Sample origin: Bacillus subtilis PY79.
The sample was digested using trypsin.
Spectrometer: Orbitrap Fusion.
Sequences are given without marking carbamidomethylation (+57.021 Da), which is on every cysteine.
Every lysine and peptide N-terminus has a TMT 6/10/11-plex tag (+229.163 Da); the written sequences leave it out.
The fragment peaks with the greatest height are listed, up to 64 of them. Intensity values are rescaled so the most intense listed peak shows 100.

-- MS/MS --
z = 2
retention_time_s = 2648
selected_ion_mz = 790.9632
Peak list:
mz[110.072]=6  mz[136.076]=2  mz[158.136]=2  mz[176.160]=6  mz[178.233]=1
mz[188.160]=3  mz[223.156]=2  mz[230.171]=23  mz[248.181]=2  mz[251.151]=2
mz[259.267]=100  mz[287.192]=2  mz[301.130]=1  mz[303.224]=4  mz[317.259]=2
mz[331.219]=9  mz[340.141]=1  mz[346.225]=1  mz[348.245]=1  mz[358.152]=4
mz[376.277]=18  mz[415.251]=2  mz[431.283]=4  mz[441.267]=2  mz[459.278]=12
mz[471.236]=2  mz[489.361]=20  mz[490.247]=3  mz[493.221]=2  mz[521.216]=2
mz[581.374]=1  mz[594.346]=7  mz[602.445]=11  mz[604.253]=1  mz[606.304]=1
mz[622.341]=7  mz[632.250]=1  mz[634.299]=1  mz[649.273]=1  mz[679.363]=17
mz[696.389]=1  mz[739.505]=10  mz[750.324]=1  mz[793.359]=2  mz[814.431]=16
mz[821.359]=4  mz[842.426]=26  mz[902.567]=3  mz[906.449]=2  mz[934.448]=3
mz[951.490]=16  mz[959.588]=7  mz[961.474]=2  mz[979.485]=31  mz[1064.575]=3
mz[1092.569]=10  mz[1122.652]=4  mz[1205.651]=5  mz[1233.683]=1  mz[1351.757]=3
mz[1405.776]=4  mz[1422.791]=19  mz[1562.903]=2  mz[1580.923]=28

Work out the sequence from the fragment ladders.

Neutral precursor mass: 1579.912 Da, from m/z 790.9632 at charge 2+.

y series | from C-terminus | start H2O + H+ (19.018):
y1 376.277: +357.259 = K(+229.16)
y2 489.361: +113.084 = L/I
y3 602.445: +113.084 = L/I
y4 739.505: +137.060 = H
y5 902.567: +163.062 = Y
y6 959.588: +57.021 = G
y7 1122.652: +163.064 = Y
The gap from the last y ion to the whole peptide (MH+) is 458.27, which corresponds to tentatively Q + T, after taking off the terminal +229.16, order unknown

b ions read from the N-terminal end; the starting point is a proton (1.007):
b1 331.219: +330.212 = T with the terminal +229.16
b2 459.278: +128.059 = Q
b3 622.341: +163.063 = Y
b4 679.363: +57.022 = G
b5 842.426: +163.063 = Y
b6 979.485: +137.059 = H
b7 1092.569: +113.084 = L/I
b8 1205.651: +113.082 = L/I
Step from the final b ion to the whole peptide (MH+ - H2O): 357.26 = K(+229.16)

Answer: the peptide is TQYGYHIIK, with calculated mass 1579.913 Da. These steps cannot tell L from I.

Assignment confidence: very strong, 99%
Fragment matches:
y1: 376.277
y2: 489.361
y3: 602.445
y4: 739.505
y5: 902.567
y6: 959.588
y7: 1122.652
b1: 331.219
b2: 459.278
b3: 622.341
b4: 679.363
b5: 842.426
b6: 979.485
b6++: 490.247
b7: 1092.569
b8: 1205.651
y8-NH3: 1233.683
b2-H2O: 441.267
b6-H2O: 961.474
a1: 303.224
a2: 431.283
a3: 594.346
a5: 814.431
a6: 951.490
a7: 1064.575
precursor: 1580.923
int(HI-CO): 223.156
int(HI): 251.151
int(YH): 301.130
int(GYH): 358.152
int(GYHI): 471.236
int(YGYH): 521.216
immonium H: 110.072
immonium Y: 136.076
intact tag: 230.171